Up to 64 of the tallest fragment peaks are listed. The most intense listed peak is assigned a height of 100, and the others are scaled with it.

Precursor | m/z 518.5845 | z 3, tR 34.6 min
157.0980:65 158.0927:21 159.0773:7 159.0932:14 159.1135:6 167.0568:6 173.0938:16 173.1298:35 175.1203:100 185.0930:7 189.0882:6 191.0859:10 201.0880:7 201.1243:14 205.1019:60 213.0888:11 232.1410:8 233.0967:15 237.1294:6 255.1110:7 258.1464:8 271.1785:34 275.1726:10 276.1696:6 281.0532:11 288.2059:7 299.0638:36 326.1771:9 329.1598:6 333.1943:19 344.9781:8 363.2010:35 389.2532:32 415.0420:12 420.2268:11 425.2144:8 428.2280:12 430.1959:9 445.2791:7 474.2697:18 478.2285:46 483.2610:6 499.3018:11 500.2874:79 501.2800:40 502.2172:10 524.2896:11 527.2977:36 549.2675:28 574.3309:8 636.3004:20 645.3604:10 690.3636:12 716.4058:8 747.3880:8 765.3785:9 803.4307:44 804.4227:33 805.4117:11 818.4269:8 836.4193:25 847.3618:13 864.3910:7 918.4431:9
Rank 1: [Carbamidomethyl]-DRVVYGGNSADSTR
Certainty: 0.55
Other contenders: D[Carbamidomethyl]RVVYGGNSADSTR (0.15)
The peaks do not settle the modification site.
Neutral mass: 1552.732 Da
Fragment matches, taking the likeliest candidate: y1 175.1203; y2 276.1696; y3 363.2010; y4 478.2285; y5 549.2675; y6 636.3004; y9 864.3910; b2 329.1598; b3 428.2280; b4 527.2977; b5 690.3636; b6 747.3880; b8 918.4431; y1-NH3 158.0927; y9-NH3 847.3618; a4 499.3018

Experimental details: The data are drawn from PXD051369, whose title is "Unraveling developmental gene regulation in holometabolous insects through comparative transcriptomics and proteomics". Sample from Bombyx mori. Experimental condition: material: whole animal; time: egg, freshly laid (white); stage: egg. The proteins were cleaved with trypsin. The fragmentation method was HCD, and the measurements were made on Orbitrap Exploris 480.